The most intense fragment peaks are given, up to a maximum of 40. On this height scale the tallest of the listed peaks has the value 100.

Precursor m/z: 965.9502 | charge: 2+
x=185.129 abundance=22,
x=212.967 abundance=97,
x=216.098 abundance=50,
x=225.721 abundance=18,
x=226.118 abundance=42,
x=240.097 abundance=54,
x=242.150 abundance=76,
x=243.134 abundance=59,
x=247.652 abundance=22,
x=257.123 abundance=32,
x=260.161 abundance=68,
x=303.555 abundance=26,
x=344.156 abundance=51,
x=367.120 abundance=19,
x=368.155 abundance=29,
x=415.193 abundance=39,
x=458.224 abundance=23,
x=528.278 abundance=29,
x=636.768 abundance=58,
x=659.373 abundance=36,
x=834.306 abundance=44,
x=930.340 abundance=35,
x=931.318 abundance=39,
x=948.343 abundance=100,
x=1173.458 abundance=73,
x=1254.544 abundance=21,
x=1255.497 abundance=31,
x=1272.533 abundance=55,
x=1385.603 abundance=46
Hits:
#1 ETHC(+71.04)YENPQVLASQQL: 90%
Calculated monoisotopic mass: 1929.8891 Da | Explained intensity: 80% | Bond coverage: 7 of 15 | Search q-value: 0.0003 | Protein match: Solute carrier family 34 member 3 (SLC34A3, G3MXY5) | Taxon: Bos taurus | Residues the ladder does not order: E1-H3, C4-E6, P8-Q9, A12-Q14, Q15-L16
Annotated peaks:
* 185.129 = int. LA
* 216.098 = int. SQ
* 226.118 = int. PQ
* 242.150 = y(2)-H2O
* 243.134 = y(2)-NH3
* 257.123 = int. QQ
* 260.161 = y(2)
* 344.156 = int. SQQ
* 368.155 = b(3)
* 415.193 = int. ASQQ
* 458.224 = y(4)-NH3
* 528.278 = y(5)-H2O
* 636.768 = b(10)²⁺
* 659.373 = y(6)
* 834.306 = b(6)
* 930.340 = b(7)-H2O
* 931.318 = b(7)-NH3
* 948.343 = b(7)
* 1173.458 = b(9)
* 1255.497 = b(10)-NH3
* 1272.533 = b(10)
* 1385.603 = b(11)

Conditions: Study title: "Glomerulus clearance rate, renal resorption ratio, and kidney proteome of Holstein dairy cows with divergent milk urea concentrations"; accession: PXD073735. This sample is of Bos taurus origin. The sample: strain: German Holstein; material: kidney cortex and medulla; medium: total mixed ration, 15% crude protein. Proteins were proteolysed with trypsin. Source instrument: Q Exactive HF.